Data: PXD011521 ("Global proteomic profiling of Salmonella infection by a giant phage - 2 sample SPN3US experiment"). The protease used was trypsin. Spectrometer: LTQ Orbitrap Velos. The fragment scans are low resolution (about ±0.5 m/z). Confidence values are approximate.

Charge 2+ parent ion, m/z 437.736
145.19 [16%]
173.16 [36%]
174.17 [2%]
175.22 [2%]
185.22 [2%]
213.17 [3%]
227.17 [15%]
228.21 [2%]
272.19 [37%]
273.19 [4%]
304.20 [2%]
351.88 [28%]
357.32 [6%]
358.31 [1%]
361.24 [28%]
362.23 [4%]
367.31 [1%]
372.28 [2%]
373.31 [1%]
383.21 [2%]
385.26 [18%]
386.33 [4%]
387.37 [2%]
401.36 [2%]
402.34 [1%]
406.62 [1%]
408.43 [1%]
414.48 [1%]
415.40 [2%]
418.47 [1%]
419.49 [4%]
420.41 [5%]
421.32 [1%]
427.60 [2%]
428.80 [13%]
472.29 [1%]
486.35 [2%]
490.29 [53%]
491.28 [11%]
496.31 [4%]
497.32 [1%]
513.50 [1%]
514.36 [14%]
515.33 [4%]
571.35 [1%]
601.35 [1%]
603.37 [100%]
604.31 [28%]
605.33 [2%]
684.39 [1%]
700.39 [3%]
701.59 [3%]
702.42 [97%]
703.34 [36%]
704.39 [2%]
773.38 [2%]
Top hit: TAVIEGER
Match probability: 90%
Modified residues: none
Observed mass: 873.457 Da
Stretches of unproven order: T1-A2, G6-E7
Fragment ions:
mz,ion
145.19,a2
173.16,b2
272.19,b3
351.88,y6²⁺
357.32,a4
361.24,y3
362.23,y3 isotope
385.26,b4
386.33,b4 isotope
428.80,parent-H2O²⁺
490.29,y4
491.28,y4 isotope
496.31,b5-H2O
497.32,b5-H2O isotope
514.36,b5
515.33,b5 isotope
603.37,y5
604.31,y5 isotope
700.39,b7
702.42,y6
703.34,y6 isotope